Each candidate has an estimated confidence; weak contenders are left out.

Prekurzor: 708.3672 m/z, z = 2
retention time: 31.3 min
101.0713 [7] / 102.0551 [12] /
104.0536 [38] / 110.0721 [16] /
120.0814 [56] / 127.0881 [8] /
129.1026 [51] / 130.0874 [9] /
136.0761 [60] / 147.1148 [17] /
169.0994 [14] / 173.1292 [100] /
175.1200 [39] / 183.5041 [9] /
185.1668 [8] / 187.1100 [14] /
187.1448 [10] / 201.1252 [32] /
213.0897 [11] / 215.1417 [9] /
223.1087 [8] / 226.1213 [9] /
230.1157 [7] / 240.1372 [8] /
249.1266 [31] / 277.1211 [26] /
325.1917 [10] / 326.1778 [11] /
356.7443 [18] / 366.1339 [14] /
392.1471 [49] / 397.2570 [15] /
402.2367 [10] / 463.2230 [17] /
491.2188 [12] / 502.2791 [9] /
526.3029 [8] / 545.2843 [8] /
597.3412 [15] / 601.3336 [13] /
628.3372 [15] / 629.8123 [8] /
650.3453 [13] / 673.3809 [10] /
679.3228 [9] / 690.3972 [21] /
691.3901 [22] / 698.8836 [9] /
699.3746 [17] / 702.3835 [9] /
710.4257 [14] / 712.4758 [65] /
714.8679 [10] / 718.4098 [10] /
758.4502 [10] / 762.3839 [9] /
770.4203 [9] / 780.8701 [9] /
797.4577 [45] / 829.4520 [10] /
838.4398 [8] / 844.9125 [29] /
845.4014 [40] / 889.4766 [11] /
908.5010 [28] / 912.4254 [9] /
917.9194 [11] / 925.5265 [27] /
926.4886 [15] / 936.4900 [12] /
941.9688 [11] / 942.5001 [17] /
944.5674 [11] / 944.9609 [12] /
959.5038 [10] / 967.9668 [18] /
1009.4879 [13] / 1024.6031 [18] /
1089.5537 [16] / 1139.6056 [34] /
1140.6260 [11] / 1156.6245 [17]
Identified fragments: 101.0713 = Imm-Q, 102.0551 = Imm-E, 110.0721 = Imm-H, 120.0814 = Imm-F, 129.1026 = y1-H2O, 130.0874 = y1-NH3, 147.1148 = y1, 249.1266 = a2, 277.1211 = b2, 392.1471 = b3, 397.2570 = y3, 463.2230 = a4, 491.2188 = b4, 526.3029 = y4, 597.3412 = y5, 710.4257 = y6, 797.4577 = y7, 908.5010 = y8-NH3, 925.5265 = y8, 1139.6056 = y10
Candidate sequences:
- FEDVQSIAEHLK (0.99)
Mods: none
Chemical formula: C63H98N16O21
Monoisotopic mass: 1414.7092 Da
Mass error: +7.5 ppm
Cleavages seen: 9 of 11
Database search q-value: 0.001
From protein: Cell division protein SepF (sepF, A0A1M6CFT1)
Position in protein: 62-73
Measured neutral mass: 1414.720 Da
Specificity: one end was not made by the enzyme

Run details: The sample analysed here came from Desulfofundulus sp. TPOSR. Conditions of this sample: strain: TPOSR (DSM 110707); genome: GCF_011393055.1; material: cells; treatment: lactate (20 mM) as electron donor; time: mid-exponential phase. The protease used was trypsin. Setup: Orbitrap Exploris 480, HCD.